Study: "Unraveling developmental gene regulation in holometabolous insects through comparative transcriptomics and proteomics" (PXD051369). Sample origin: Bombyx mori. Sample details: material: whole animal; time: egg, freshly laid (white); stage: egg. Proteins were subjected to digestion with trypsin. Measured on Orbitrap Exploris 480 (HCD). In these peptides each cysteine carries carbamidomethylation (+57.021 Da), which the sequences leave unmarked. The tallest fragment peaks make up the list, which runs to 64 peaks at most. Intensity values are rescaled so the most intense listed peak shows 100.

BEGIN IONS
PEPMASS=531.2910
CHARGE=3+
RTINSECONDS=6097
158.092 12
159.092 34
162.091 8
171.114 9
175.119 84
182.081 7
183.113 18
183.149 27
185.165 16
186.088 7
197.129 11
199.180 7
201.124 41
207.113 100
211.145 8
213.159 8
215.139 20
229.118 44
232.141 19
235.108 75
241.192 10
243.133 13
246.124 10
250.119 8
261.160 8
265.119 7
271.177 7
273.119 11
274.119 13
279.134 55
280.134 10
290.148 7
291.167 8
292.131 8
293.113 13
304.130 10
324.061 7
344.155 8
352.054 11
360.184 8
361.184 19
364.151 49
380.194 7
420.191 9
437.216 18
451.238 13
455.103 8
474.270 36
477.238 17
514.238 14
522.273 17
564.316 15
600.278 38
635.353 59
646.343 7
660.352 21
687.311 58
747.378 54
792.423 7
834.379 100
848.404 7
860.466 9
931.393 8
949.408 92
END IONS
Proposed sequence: IHEALAPISWLEGR (99%)
Cleavages seen: 10 of 13 | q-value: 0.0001 | Taxon: Bombyx mori | Order not fixed by the main ion series: I1-E3, A4-L5
Explained peaks: [(175.119, "y1"), (635.353, "b6"), (747.378, "y6"), (474.270, "y4"), (159.092, "W immonium"), (660.352, "y5"), (361.184, "y3"), (232.141, "y2"), (564.316, "b5"), (158.092, "y1-NH3"), (860.466, "y7"), (344.155, "y3-NH3"), (380.194, "b3")]
Probably mixed in: IDFSYFDR/2 at m/z 531.75, with b2 229.118, y2 290.148, y3 437.216, y4 600.278, y5 687.311, y6 834.379, y7 949.408